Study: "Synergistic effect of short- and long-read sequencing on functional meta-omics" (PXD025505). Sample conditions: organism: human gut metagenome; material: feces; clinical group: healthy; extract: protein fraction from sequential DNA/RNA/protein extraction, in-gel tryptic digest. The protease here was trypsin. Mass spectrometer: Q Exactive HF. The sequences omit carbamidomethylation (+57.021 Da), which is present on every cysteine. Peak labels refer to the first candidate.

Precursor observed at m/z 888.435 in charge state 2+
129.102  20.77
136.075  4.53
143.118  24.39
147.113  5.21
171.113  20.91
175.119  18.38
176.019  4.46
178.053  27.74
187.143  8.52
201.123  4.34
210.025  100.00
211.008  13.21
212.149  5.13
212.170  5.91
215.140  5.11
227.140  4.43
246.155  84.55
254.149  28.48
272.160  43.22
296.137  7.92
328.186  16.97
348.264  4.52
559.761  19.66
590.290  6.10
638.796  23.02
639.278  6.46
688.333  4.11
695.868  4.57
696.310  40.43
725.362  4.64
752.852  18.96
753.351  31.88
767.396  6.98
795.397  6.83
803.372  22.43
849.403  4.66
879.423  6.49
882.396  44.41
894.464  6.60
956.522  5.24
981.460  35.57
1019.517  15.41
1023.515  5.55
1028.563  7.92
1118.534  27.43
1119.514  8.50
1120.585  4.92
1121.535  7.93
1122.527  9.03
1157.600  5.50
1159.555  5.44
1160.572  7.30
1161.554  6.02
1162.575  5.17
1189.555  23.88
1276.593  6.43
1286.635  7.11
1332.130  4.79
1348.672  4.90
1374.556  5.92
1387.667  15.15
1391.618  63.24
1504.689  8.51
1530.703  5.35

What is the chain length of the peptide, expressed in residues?
Number of residues: 16.

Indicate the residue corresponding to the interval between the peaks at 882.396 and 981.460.
The gap comes to 99.064. The residue that fits is valine (V), residue mass 99.068.

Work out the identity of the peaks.
ion	m/z
Y immonium	136.075
a2	143.118
b2	171.113
y1	175.119
int(IT-CO)	187.143
int(IT)	215.140
y2	246.155
b3-H2O	254.149
b3	272.160
int(SAH)	296.137
y9++	559.761
y5	590.290
y11++	638.796
y12++	696.310
y13++	752.852
y6	753.351
b8	795.397
y14++	803.372
parent-H2O++	879.423
y7	882.396
b9	894.464
y8	981.460
b10	1023.515
y9	1118.534
y10	1189.555
y11	1276.593
y12	1391.618
y13	1504.689
b14	1530.703

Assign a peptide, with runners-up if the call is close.
- GITIN[+0.9840]SAHVEYQTDAR (confidence 99%)